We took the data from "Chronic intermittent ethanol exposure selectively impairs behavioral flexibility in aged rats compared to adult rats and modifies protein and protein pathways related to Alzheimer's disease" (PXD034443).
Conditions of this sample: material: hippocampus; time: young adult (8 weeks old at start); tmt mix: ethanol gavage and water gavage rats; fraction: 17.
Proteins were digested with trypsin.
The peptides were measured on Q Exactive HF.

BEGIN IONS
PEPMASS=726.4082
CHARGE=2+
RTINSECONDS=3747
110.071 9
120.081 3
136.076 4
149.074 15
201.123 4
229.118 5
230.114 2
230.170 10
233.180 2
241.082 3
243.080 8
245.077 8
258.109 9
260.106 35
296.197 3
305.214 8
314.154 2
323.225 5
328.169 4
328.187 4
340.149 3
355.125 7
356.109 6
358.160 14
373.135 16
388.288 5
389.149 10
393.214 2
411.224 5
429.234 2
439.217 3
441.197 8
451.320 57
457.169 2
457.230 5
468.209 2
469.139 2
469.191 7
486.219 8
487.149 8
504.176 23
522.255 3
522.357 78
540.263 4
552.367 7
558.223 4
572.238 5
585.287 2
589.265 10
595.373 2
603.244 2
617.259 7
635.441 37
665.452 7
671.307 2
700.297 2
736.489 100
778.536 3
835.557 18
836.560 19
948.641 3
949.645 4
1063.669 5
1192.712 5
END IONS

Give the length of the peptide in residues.
Residue count: 10.

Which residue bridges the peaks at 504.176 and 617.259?
Difference 113.083, in line with leucine or isoleucine (L/I) (residue mass 113.084).

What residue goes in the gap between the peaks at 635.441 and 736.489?
The interval measures 101.048 and matches threonine (T), residue mass 101.048.

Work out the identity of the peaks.
m/z 451.320: y1
m/z 522.357: y2
m/z 635.441: y3
m/z 736.489: y4
m/z 835.557: y5
m/z 948.641: y6
m/z 1063.669: y7
m/z 1192.712: y8
m/z 260.106: b2
m/z 389.149: b3
m/z 504.176: b4
m/z 617.259: b5
m/z 243.080: b2-17
m/z 487.149: b4-17
m/z 589.265: a5
m/z 201.123: int(VT)
m/z 229.118: int(DL)
m/z 230.114: int(QE-28)
m/z 245.077: int(ED)
m/z 258.109: int(QE)
m/z 328.187: int(DLV)
m/z 340.149: int(EDL-18)
m/z 355.125: int(QED-18)
m/z 358.160: int(EDL)
m/z 373.135: int(QED)
m/z 429.234: int(DLVT)
m/z 457.230: int(EDLV)
m/z 486.219: int(QEDL)
m/z 305.214: tag ion
m/z 836.560: y5 iso1

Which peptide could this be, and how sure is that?
MQEDLVTLAK[+304.2071] 0.99

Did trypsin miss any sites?
No missed cleavages.

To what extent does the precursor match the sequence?
m/z calculated: 726.4086. Resulting error: -0.5 ppm.

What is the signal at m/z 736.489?
m/z 736.489 = y4; the last 4 residues (TLAK), charge 1+.

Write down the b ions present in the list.
b2, b3, b4 and b5.